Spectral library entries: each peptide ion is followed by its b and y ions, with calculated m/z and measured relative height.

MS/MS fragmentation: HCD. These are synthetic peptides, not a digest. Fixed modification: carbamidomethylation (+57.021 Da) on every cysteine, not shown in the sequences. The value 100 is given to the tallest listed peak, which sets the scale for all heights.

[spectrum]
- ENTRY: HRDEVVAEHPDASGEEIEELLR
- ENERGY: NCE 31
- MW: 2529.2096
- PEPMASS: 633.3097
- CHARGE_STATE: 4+
#Mass I ion
175.119 24 y1
288.203 16 y2
319.156 2 b5++
386.732 4 y6++
401.287 22 y3
404.209 2 b7++
409.194 2 b3
500.899 3 b14+++
530.330 49 y4
537.260 8 b9++
637.305 6 b5
643.300 20 b11++
659.372 93 y5
678.818 15 b12++
722.334 12 b13++
729.360 5 y13++
736.374 7 b6
750.845 21 b14++
772.456 27 y6
807.411 5 b7
815.366 67 b15++
879.888 100 b16++
901.499 11 y7
936.453 24 b8
1000.951 2 b18++
1065.472 3 b19++
1073.512 24 b9

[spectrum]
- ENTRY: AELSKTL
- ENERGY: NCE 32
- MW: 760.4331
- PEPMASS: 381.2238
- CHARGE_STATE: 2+
#Mass I ion
132.102 12 y1
201.087 100 b2
233.150 23 y2
361.245 44 y3
448.277 60 y4
561.361 35 y5
630.346 2 b6
690.403 5 y6

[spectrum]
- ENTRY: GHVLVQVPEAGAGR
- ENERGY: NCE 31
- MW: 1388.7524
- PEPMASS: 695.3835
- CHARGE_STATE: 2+
#Mass I ion
175.119 5 y1
195.088 82 b2
294.156 100 b3
360.199 1 y4
407.240 46 b4
431.236 11 y5
506.309 31 b5
634.367 20 b6
657.331 75 y7
666.873 2 y13++
733.436 21 b7
756.400 32 y8
884.458 69 y9
983.527 68 y10
1096.611 73 y11
1195.679 36 y12